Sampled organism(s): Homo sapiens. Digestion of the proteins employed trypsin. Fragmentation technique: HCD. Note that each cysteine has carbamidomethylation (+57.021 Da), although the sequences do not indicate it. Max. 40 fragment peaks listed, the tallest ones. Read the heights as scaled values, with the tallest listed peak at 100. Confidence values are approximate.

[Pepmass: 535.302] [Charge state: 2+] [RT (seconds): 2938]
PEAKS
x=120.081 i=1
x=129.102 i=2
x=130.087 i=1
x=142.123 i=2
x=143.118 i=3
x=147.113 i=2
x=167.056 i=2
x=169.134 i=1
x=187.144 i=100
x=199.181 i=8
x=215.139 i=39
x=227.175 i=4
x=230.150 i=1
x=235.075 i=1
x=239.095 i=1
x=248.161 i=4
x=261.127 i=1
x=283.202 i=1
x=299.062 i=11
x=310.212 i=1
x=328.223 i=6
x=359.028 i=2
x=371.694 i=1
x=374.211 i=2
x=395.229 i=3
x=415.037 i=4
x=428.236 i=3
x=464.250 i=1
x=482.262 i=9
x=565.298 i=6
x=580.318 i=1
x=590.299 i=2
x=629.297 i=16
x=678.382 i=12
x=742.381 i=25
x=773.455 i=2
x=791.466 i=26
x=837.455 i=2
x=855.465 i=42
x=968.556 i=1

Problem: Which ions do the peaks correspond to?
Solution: 187.14 -> a2+, 855.47 -> y7+, 215.14 -> b2+, 791.47 -> y7-CH4SO+, 742.38 -> y6+, 629.30 -> y5+, 678.38 -> y6-CH4SO+, 482.26 -> y4+, 199.18 -> internal LL-CO, 565.30 -> y5-CH4SO+, 328.22 -> b3+, 248.16 -> y2+, 227.18 -> internal LL, 395.23 -> y3+, 428.24 -> y7++, 147.11 -> y1+, 374.21 -> internal LLM(ox), 837.46 -> y7-H2O+, 129.10 -> y1-H2O+, 120.08 -> immonium F, 130.09 -> y1-NH3+, 310.21 -> b3-H2O+, 968.56 -> y8+, 235.08 -> internal M(ox)S, 261.13 -> internal LM(ox), 371.69 -> y6++, 464.25 -> y4-H2O+, 230.15 -> y2-H2O+

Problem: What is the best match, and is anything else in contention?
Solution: TLLLM(ox)SFTK
Reliability: very strong